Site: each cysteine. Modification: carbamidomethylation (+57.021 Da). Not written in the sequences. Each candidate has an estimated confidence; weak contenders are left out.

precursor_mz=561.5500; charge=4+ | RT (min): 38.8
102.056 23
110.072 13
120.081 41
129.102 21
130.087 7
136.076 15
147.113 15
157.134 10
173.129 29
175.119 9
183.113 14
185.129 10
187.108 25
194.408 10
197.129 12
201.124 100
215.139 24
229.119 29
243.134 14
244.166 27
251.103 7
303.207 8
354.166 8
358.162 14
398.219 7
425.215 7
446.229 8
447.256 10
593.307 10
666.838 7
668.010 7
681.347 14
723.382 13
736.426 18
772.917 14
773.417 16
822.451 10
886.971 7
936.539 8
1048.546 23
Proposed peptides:
#1 DLEIEVVLFHPNYNIN[Deamidated]GKK: 0.95
Formula: C103H159N25O31; Intensity explained: 67%; Bonds covered: 11 of 18; Protein match: Complement factor B (CFB, P00751); Protein's organism: Homo sapiens; Observed mass: 2242.171 Da; Residues whose order the peaks leave open: D1-L2, P11-I15, N16-K18
Fragment assignments:
147.113,y1
447.256,y4
1048.546,y9
593.307,y10^2
666.838,y11^2
723.382,y12^2
772.917,y13^2
822.451,y14^2
886.971,y15^2
229.119,b2
358.162,b3
129.102,y1-H2O
130.087,y1-NH3
681.347,b6-H2O
201.124,a2
215.139,LE-CO internal
243.134,LE internal
398.219,LFH internal
102.056,imm. E
110.072,imm. H
120.081,imm. F
136.076,imm. Y
773.417,y13^2 13C

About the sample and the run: organism=Homo sapiens. Experimental condition: material: blood plasma; clinical group: obesity; extract: undepleted plasma digest. Digested with trypsin. Fragmentation = HCD.